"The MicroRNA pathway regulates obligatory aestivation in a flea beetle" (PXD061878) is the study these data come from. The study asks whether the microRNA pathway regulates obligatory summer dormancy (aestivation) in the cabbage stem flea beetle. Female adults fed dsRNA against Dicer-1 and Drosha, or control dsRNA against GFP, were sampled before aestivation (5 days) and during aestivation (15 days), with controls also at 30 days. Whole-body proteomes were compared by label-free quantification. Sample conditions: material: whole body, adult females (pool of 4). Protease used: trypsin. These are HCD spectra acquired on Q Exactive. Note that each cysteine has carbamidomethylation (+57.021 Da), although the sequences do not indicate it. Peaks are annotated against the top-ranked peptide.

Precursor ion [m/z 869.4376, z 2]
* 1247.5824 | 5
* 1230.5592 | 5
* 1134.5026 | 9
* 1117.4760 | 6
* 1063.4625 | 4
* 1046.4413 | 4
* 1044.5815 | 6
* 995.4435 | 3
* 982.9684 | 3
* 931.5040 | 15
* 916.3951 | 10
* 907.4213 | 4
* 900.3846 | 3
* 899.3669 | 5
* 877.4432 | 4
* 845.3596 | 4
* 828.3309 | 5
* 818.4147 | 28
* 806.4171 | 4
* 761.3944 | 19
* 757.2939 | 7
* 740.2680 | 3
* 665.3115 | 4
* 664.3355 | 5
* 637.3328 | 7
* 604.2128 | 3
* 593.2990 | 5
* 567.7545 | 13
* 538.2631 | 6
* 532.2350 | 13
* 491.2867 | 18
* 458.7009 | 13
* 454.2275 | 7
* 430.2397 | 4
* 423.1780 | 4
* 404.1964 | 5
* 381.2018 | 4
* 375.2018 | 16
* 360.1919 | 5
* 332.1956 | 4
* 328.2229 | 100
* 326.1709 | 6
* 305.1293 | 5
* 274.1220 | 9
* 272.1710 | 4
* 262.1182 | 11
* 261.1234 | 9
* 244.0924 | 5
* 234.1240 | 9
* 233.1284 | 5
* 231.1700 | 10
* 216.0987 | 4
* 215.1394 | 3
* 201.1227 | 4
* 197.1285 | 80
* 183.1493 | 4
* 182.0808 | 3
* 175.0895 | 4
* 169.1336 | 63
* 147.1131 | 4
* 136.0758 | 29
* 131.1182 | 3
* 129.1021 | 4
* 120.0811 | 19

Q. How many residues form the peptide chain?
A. The peptide is 16 residues long.

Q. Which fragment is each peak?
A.
- 231.1700: y(2) +VL
- 328.2229: y(3) +P
- 491.2867: y(4) +Y
- 216.0987: b(2) +NT
- 604.2128: b(5) +NNC
- 845.3596: b(8) +GIA
- 916.3951: b(9) +A
- 1063.4625: b(10) +F
- 1134.5026: b(11) +A
- 1247.5824: b(12) +L
- 757.2939: b(7)-NH3
- 828.3309: b(8)-NH3
- 899.3669: b(9)-NH3
- 1046.4413: b(10)-NH3
- 1117.4760: b(11)-NH3
- 1230.5592: b(12)-NH3
- 332.1956: int(FAL)
- 360.1919: int(YPV)
- 120.0811: imm. F
- 136.0758: imm. Y

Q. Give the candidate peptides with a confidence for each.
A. NTNNCGIAAFALYPVL
Estimated confidence: high

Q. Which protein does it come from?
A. Uncharacterized protein (PSYICH_LOCUS13381, A0A9P0GET6), residues 311 to 326.

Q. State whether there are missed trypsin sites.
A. Missed cleavages: none.